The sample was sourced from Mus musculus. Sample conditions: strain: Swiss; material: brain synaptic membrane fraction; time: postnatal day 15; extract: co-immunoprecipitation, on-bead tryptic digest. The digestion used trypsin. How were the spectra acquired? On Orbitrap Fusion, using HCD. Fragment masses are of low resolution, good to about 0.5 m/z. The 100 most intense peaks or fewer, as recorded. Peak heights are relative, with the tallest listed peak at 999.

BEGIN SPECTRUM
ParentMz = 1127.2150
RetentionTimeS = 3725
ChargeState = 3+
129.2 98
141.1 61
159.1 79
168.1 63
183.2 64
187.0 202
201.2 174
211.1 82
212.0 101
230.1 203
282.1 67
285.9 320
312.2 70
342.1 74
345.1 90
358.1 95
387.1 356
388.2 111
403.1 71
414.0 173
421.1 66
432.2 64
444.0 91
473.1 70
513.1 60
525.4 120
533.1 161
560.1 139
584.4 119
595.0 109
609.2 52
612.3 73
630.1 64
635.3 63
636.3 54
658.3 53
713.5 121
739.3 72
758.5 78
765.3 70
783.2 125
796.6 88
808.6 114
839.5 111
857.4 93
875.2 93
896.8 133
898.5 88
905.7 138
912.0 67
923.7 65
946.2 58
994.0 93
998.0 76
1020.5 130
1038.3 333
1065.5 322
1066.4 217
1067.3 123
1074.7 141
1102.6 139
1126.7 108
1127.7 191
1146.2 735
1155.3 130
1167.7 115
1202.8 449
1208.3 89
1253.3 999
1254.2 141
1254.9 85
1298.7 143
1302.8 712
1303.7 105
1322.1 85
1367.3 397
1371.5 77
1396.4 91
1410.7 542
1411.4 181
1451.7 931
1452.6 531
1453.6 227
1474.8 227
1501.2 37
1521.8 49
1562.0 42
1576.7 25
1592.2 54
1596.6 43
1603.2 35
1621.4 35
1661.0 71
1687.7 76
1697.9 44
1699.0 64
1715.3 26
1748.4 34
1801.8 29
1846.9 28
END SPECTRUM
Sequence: SDTQQSEVTLSEPSVLSSTSQFQAEPVEGRR - secure, 99%
Elemental formula: C140H227N41O56
Theoretical neutral mass: 3378.6175 Da
Precursor mass error: +1.7 ppm
Backbone bonds with an ion: 14 of 30
Precursor neutral mass: 3378.623 Da
Labelled peaks:
m/z 1253.3: y23(2+)
m/z 1146.2: y21(2+)
m/z 1302.8: y24(2+)
m/z 1410.7: y26(2+)
m/z 1202.8: y22(2+)
m/z 1367.3: y25(2+)
m/z 1038.3: y19(2+)
m/z 1474.8: y27(2+)
m/z 414.0: b4-H2O
m/z 1298.7: y11-H2O
m/z 560.1: b5
m/z 1102.6: y20(2+)
m/z 896.8: y16(2+)
m/z 713.5: y6
m/z 595.0: y10(2+)
m/z 875.2: b8
m/z 857.4: b8-H2O
m/z 912.0: y25(3+)
m/z 432.2: b4
m/z 630.1: b6-NH3
m/z 946.2: y17(2+)
m/z 1603.2: b30(2+)